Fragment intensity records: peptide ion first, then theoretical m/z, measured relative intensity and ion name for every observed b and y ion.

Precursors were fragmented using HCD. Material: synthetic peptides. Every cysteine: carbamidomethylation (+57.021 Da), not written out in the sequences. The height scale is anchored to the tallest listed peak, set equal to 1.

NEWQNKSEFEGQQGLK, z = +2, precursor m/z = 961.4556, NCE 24
147.113 0.068 [y1] / 244.093 0.226 [b2] / 317.218 0.171 [y3] / 430.172 0.252 [b3] / 445.277 0.125 [y4] /
558.231 0.146 [b4] / 630.357 0.333 [y6] / 746.873 0.111 [y13^2] / 759.400 0.121 [y7] / 800.369 0.104 [b6] /
831.861 0.205 [b14^2] / 839.913 1.000 [y14^2] / 887.401 0.095 [b7] / 888.403 0.216 [b15^2] / 904.434 0.083 [y15^2] /
906.468 0.181 [y8] / 1035.510 0.105 [y9] / 1122.543 0.736 [y10] / 1163.512 0.083 [b9] / 1250.638 0.180 [y11] /
1292.554 0.136 [b10] / 1364.680 0.406 [y12] / 1492.739 0.149 [y13] / 1605.693 0.099 [b13] / 1662.714 0.070 [b14]

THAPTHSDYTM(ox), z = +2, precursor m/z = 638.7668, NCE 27
166.053 0.470 [y1] / 239.114 1.000 [b2] / 267.101 0.423 [y2] / 310.151 0.608 [b3] / 424.188 0.073 [b8^2] /
505.720 0.226 [b9^2] / 556.244 0.351 [b10^2] / 588.243 0.205 [y10^2] / 847.369 0.145 [b8] / 967.383 0.687 [y8] /
1010.433 0.312 [b9] / 1038.420 0.690 [y9] / 1111.480 0.290 [b10]

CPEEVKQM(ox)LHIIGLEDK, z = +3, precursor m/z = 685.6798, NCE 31
147.113 0.914 [y1] / 262.140 0.994 [y2] / 387.133 0.445 [b3] / 391.182 0.185 [y3] / 462.761 0.125 [y8^2] /
516.176 0.193 [b4] / 561.288 0.616 [y5] / 615.244 0.185 [b5] / 634.792 0.392 [b10^2] / 674.372 1.000 [y6] /
691.334 0.508 [b11^2] / 747.876 0.133 [b12^2] / 770.432 0.460 [y13^2] / 787.456 0.498 [y7] / 834.953 0.183 [y14^2] /
897.450 0.186 [b15^2] / 899.474 0.161 [y15^2] / 924.515 0.364 [y8] / 954.963 0.294 [b16^2]

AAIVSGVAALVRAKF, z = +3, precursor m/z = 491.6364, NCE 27
143.081 0.110 [b2] / 166.086 0.027 [y1] / 256.166 0.266 [b3] / 294.181 0.023 [y2] / 355.234 0.052 [b4] /
365.218 0.015 [y3] / 402.758 0.015 [y7^2] / 438.277 0.122 [y8^2] / 442.266 0.020 [b5] / 487.811 0.039 [y9^2] /
499.287 0.031 [b6] / 516.322 0.218 [y10^2] / 521.319 0.045 [y4] / 559.838 1.000 [y11^2] / 598.356 0.032 [b7] /
609.372 0.752 [y12^2] / 620.388 0.093 [y5] / 665.914 0.250 [y13^2] / 701.432 0.048 [y14^2] / 733.472 0.102 [y6] /
804.509 0.142 [y7] / 853.514 0.012 [b10] / 875.546 0.229 [y8] / 974.615 0.012 [y9] / 1031.636 0.032 [y10] /
1118.668 0.051 [y11]

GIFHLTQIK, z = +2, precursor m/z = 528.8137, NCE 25
147.113 0.175 [y1] / 171.113 0.110 [b2] / 260.197 0.075 [y2] / 318.181 0.041 [b3] / 335.190 0.001 [b6^2] /
370.227 0.426 [y6^2] / 388.255 0.033 [y3] / 399.219 0.022 [b7^2] / 443.761 1.000 [y7^2] / 455.240 0.119 [b4] /
455.761 0.006 [b8^2] / 489.303 0.199 [y4] / 500.303 0.041 [y8^2] / 568.324 0.110 [b5] / 602.387 0.237 [y5] /
669.372 0.028 [b6] / 739.446 0.194 [y6] / 797.430 0.080 [b7] / 886.515 0.131 [y7] / 910.515 0.088 [b8]

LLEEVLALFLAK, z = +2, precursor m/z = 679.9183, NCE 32
147.113 0.268 [y1] / 218.150 0.076 [y2] / 227.175 0.863 [b2] / 331.234 0.118 [y3] / 356.218 0.202 [b3] /
478.302 0.292 [y4] / 485.261 0.218 [b4] / 584.329 0.086 [b5] / 591.386 0.293 [y5] / 662.424 0.515 [y6] /
775.508 0.868 [y7] / 874.576 0.555 [y8] / 1003.619 0.500 [y9] / 1132.661 1.000 [y10]

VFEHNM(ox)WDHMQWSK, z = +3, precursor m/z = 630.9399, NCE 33
147.113 1.000 [y1] / 234.145 0.905 [y2] / 247.144 0.928 [b2] / 257.126 0.045 [b4^2] / 340.165 0.035 [y5^2] /
376.187 0.059 [b3] / 408.695 0.499 [y6^2] / 420.224 0.768 [y3] / 466.208 0.043 [y7^2] / 513.246 0.167 [b4] /
538.219 0.060 [b8^2] / 548.283 0.406 [y4] / 559.248 0.133 [y8^2] / 606.748 0.285 [b9^2] / 627.289 0.178 [b5] /
632.766 0.081 [y9^2] / 672.268 0.155 [b10^2] / 679.323 0.587 [y5] / 689.787 0.347 [y10^2] / 736.298 0.307 [b11^2] /
758.316 0.715 [y11^2] / 774.324 0.191 [b6] / 816.382 0.652 [y6] / 822.838 0.271 [y12^2] / 872.853 0.047 [b13^2] /
896.372 0.362 [y13^2] / 931.409 0.265 [y7] / 1075.430 0.132 [b8] / 1117.488 0.202 [y8] / 1264.524 0.044 [y9] /
1378.567 0.088 [y10]

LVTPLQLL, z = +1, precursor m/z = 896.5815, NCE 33
132.102 0.352 [y1] / 213.160 0.472 [b2] / 245.186 0.153 [y2] / 314.207 0.338 [b3] / 373.245 0.269 [y3] /
411.260 0.148 [b4] / 524.344 0.139 [b5] / 583.381 1.000 [y5] / 652.403 0.268 [b6] / 684.429 0.261 [y6] /
765.487 0.175 [b7]

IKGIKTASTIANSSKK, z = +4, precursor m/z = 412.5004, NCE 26
147.113 0.137 [y1] / 181.624 0.014 [y3^2] / 225.140 0.067 [y4^2] / 242.186 0.184 [b2] / 270.697 0.021 [b5^2] /
275.208 0.058 [y2] / 282.161 0.112 [y5^2] / 299.208 0.070 [b3] / 317.680 0.223 [y6^2] / 321.221 0.053 [b6^2] /
356.739 0.022 [b7^2] / 362.240 0.157 [y3] / 369.872 0.039 [y11^3] / 374.222 0.135 [y7^2] / 400.255 0.047 [b8^2] /
412.292 0.082 [b4] / 412.570 0.161 [y12^3] / 424.745 0.113 [y8^2] / 449.272 0.417 [y4] / 450.779 0.419 [b9^2] /
468.261 0.270 [y9^2] / 469.272 1.000 [y14^3] / 503.780 0.163 [y10^2] / 507.321 0.220 [b10^2] / 511.970 0.693 [y15^3] /
542.840 0.098 [b11^2] / 554.304 0.146 [y11^2] / 563.315 0.618 [y5] / 599.861 0.046 [b12^2] / 618.351 0.192 [y12^2] /
634.352 0.770 [y6] / 703.404 0.063 [y14^2] / 747.436 0.102 [y7] / 799.504 0.019 [b8] / 848.484 0.034 [y8] /
900.551 0.112 [b9] / 935.516 0.020 [y9]

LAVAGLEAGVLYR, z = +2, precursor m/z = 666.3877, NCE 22
175.119 0.189 [y1] / 185.128 1.000 [b2] / 284.197 0.635 [b3] / 338.182 0.203 [y2] / 355.234 0.427 [b4] /
412.255 0.251 [b5] / 451.266 0.324 [y3] / 525.340 0.374 [b6] / 607.356 0.568 [y5] / 654.382 0.357 [b7] /
678.393 0.525 [y6] / 725.419 0.283 [b8] / 807.436 0.764 [y7] / 881.509 0.168 [b10] / 920.520 0.297 [y8] /
977.541 0.914 [y9] / 1048.579 0.622 [y10]

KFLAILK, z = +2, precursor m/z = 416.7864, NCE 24
147.113 0.343 [y1] / 260.197 0.199 [y2] / 276.171 0.061 [b2] / 287.192 0.003 [b5^2] / 352.739 0.006 [y6^2] /
373.281 0.056 [y3] / 389.255 0.034 [b3] / 444.318 0.128 [y4] / 460.292 0.051 [b4] / 557.402 0.500 [y5] /
573.376 0.222 [b5] / 686.460 0.166 [b6] / 704.471 1.000 [y6]

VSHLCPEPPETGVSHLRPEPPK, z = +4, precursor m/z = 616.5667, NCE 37
147.113 0.346 [y1] / 171.113 0.040 [y3^2] / 244.166 0.409 [y2] / 324.167 0.763 [b3] / 341.218 1.000 [y3] /
347.671 0.091 [b6^2] / 412.192 0.126 [b7^2] / 437.251 0.331 [b4] / 515.279 0.134 [y14^3] / 547.630 0.272 [y15^3] /
597.281 0.694 [b5] / 608.844 0.099 [y11^2] / 659.367 0.336 [y12^2] / 723.415 0.188 [y6] / 723.889 0.189 [y13^2] /
772.415 0.721 [y14^2] / 820.941 0.542 [y15^2] / 823.377 0.549 [b7] / 836.499 0.213 [y7] / 1060.590 0.274 [y9] /
1216.680 0.097 [y11]